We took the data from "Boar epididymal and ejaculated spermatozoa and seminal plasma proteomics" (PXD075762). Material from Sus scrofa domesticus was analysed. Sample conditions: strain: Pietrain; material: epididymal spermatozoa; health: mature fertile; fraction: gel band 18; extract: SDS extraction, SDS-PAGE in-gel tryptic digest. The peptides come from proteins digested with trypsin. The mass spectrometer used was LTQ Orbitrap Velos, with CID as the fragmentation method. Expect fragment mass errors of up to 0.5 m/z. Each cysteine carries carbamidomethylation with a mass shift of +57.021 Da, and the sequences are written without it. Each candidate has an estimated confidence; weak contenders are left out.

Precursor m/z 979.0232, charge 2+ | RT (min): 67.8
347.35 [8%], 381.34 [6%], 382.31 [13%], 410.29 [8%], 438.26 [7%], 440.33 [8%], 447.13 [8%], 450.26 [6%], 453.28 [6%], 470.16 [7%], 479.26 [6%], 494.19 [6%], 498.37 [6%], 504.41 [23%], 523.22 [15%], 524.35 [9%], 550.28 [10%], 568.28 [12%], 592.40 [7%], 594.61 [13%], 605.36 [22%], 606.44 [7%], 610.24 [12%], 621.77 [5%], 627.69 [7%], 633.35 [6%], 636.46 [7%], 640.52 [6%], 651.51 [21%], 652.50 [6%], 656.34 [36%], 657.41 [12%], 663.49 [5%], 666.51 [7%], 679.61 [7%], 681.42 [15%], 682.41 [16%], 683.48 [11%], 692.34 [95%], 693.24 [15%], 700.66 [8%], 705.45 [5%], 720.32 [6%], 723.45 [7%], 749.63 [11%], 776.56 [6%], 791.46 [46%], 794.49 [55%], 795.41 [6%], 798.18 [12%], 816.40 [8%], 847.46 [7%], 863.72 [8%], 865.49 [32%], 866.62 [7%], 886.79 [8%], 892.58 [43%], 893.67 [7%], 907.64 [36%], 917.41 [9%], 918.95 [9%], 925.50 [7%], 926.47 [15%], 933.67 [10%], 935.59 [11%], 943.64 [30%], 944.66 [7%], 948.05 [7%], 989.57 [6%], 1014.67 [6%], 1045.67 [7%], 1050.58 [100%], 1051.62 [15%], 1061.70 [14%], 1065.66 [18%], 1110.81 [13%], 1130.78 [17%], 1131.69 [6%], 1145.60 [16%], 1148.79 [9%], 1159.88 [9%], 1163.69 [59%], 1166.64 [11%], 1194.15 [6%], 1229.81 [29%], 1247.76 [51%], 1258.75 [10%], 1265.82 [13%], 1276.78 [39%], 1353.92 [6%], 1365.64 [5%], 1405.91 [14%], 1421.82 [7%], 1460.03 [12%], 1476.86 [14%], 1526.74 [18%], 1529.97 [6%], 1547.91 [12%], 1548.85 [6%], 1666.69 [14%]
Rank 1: LAGPAAAELLASTVSTGGQSR
Conf.: confident
Elemental formula: C82H141N25O30; Mass error: +2.2 ppm; Protein match: Protein MENT (C4H1orf56, A0A8D0XNL4); Neutral mass: 1956.032 Da
Fragment assignments: a5 at 382.31, b5 at 410.29, a6 at 453.28, y5 at 504.41, y6 at 605.36, y6 13C at 606.44, b8-H2O at 663.49, b8 at 681.42, y7 at 692.34, y7 13C at 693.24, b9-H2O at 776.56, y8 at 791.46, b9 at 794.49, b9 13C at 795.41, y9 at 892.58, y9 13C at 893.67, b10 at 907.64, y11 at 1050.58, y11 13C at 1051.62, b12 at 1065.66, b13-H2O at 1148.79, y12 at 1163.69, b13 at 1166.64, b14-H2O at 1247.76, y13-H2O at 1258.75, b14 at 1265.82, y13 at 1276.78, y14 at 1405.91, y15 at 1476.86, y16-H2O at 1529.97, y16 at 1547.91, y16 13C at 1548.85